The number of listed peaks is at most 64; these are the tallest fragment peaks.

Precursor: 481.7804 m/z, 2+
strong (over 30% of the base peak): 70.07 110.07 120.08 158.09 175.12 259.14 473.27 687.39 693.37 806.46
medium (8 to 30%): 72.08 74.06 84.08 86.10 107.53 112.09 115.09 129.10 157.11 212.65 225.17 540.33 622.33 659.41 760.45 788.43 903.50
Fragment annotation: 175.12 [y1+], 622.33 [y6+], 693.37 [y7+], 806.46 [y8+], 540.33 [b6+], 687.39 [b7+], 788.43 [b8+], 157.11 [y1-H2O+], 158.09 [y1-NH3+], 259.14 [y2-NH3+], 473.27 [prec-NH3++], 74.06 [imm(T)], 86.10 [imm(L/I)], 112.09 [imm(R-NH3)], 120.08 [imm(F)]
First choice: RLAAAGFTR
Probability correct: 99%
Competing matches: none
PTMs: none
Chemical formula: C42H71N15O11
Error: +0.5 ppm
Share of listed intensity explained: 67%
Bond coverage: 6 of 8

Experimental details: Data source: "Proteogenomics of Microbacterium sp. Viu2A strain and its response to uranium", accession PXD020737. Species sampled: Microbacterium sp. Sample details: strain: Viu2A. Enzyme: trypsin. Source instrument: Q Exactive HF.